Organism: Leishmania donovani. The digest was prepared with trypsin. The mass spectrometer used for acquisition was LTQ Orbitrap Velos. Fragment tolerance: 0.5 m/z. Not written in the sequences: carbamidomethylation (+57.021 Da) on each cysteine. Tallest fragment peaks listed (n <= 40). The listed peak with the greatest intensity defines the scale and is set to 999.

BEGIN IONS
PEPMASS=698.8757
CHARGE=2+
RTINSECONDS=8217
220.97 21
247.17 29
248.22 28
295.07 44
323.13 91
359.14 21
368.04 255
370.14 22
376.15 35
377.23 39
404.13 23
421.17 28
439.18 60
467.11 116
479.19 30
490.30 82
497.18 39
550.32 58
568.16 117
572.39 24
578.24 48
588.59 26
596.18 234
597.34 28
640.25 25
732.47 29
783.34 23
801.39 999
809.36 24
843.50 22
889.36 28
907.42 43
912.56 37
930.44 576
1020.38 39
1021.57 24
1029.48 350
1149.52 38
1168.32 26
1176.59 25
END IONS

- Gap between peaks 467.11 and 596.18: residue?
  Subtraction gives 129.07, which matches the residue mass of glutamate (E) (129.04).

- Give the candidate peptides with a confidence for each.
  GYFVEPTIIETK (almost certain)

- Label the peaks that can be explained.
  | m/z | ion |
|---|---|
| 220.97 | b_2 |
| 359.14 | y_3-H2O |
| 368.04 | b_3 |
| 377.23 | y_3 |
| 439.18 | a_4 |
| 467.11 | b_4 |
| 490.30 | y_4 |
| 568.16 | a_5 |
| 578.24 | b_5-H2O |
| 596.18 | b_5 |
| 597.34 | b_5 isotope |
| 783.34 | y_7-H2O |
| 801.39 | y_7 |
| 889.36 | b_8-H2O |
| 907.42 | b_8 |
| 912.56 | y_8-H2O |
| 930.44 | y_8 |
| 1020.38 | b_9 |
| 1021.57 | b_9 isotope |
| 1029.48 | y_9 |
| 1149.52 | b_10 |
| 1176.59 | y_10 |

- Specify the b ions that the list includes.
  b2, b3, b4, b5, b8, b9 and b10.

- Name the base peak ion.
  Peak at m/z 801.39, assigned y_7: the last 7 residues (PTIIETK), charge 1+.

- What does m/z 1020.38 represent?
  m/z 1020.38, ion b_9, the first 9 residues (GYFVEPTII), charge 1+.

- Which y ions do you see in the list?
  y3, y4, y7, y8, y9 and y10.